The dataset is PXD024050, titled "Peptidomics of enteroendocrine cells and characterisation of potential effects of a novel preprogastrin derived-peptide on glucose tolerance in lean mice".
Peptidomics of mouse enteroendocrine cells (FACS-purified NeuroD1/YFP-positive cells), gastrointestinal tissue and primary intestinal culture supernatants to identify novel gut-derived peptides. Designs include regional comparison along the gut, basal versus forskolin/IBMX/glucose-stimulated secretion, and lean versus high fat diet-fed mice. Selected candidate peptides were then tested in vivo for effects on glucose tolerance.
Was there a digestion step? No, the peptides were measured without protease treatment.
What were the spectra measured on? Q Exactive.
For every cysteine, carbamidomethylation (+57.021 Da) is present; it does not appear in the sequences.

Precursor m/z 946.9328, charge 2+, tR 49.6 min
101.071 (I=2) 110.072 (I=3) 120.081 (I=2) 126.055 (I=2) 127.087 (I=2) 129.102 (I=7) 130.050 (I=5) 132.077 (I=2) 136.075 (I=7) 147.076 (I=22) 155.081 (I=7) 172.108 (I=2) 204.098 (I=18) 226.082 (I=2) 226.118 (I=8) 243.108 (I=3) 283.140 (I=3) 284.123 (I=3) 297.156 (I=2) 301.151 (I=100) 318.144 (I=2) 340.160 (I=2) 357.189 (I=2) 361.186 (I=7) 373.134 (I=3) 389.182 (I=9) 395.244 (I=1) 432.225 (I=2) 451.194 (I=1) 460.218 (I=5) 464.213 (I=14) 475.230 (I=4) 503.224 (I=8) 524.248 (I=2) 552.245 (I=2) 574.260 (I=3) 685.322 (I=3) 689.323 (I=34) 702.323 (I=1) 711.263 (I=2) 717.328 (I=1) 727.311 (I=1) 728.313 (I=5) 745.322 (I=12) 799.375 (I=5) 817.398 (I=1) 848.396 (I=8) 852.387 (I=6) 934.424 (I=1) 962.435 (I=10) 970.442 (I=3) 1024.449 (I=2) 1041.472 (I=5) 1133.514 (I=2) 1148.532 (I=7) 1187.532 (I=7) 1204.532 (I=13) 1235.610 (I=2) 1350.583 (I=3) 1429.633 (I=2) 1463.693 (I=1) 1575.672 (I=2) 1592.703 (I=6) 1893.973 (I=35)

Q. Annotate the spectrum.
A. 147.08 (y1+), 204.10 (y2+), 301.15 (y3+), 464.21 (y4+), 689.32 (y7+), 852.39 (y8+), 1148.53 (y12+), 243.11 (b2+), 340.16 (b3+), 745.32 (b8+), 970.44 (b11+), 1041.47 (b12+), 1204.53 (b13+), 1429.63 (b16+), 1592.70 (b17+), 130.05 (y1-NH3+), 283.14 (y3-H2O+), 284.12 (y3-NH3+), 226.08 (b2-NH3+), 451.19 (b5-NH3+), 727.31 (b8-H2O+), 1024.45 (b12-NH3+), 1575.67 (b17-NH3+), 717.33 (a8+), 127.09 (internal PG-CO), 155.08 (internal PG), 226.12 (internal QP), 297.16 (internal PGAA), 318.14 (internal GYP), 389.18 (internal YPGA), 460.22 (internal PGAAY), 503.22 (internal PGAGGY), 101.07 (immonium Q), 136.08 (immonium Y)

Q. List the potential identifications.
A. NQPGAGGYPGAAYPGAYPGQ
Match probability: 99%
Not ruled out: n/a